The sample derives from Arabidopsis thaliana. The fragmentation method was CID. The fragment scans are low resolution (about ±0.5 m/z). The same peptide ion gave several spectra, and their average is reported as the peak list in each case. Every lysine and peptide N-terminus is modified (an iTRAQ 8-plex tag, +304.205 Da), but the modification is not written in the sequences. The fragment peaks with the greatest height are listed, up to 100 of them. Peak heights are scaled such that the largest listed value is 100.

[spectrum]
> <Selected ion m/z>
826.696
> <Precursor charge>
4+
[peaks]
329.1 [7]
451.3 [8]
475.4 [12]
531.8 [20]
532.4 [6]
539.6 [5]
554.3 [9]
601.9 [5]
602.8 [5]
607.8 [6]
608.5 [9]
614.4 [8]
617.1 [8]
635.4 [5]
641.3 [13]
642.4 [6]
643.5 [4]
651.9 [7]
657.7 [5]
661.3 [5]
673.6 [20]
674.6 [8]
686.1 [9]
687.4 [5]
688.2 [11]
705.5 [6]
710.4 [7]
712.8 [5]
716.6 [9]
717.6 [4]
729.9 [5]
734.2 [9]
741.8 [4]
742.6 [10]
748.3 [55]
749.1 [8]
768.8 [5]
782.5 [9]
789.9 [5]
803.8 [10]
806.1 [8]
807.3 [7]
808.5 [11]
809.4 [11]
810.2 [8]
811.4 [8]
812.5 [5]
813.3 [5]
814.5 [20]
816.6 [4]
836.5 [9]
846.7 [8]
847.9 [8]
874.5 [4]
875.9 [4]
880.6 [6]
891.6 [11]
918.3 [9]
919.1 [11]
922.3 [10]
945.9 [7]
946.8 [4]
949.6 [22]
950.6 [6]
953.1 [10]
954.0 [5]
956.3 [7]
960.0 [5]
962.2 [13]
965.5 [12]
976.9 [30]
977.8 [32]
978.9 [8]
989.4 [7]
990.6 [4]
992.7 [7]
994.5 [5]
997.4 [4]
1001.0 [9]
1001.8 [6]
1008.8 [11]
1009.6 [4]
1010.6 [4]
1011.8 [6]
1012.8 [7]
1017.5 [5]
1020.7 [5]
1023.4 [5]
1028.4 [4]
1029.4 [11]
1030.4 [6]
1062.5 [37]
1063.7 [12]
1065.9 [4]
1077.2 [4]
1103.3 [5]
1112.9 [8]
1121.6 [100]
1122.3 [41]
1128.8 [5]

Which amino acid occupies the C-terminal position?
Lysine, i.e. K.

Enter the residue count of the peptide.
A total of 26 residues.

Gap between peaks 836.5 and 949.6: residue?
Spacing 113.1 -> leucine or isoleucine (L/I), residue mass 113.1.

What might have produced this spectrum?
{"EGTIMLLPSGASNPASMIAQALTMYK": "high, 99%"}

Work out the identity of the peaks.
[(451.3, "y1"), (614.4, "y2"), (705.5, "b4"), (808.5, "a5"), (836.5, "b5"), (922.3, "y14 2+"), (949.6, "b6"), (950.6, "b6 isotope"), (965.5, "y15 2+"), (1001.0, "y16 2+"), (1062.5, "b7"), (1121.6, "y19 2+")]

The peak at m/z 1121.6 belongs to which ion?
The ion y19 2+ gives the peak at m/z 1121.6; it corresponds to the last 19 residues (PSGASNPASMIAQALTMYK), charge 2+.

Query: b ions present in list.
b4, b5, b6 and b7.

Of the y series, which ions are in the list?
y1, y2, y14, y15, y16 and y19.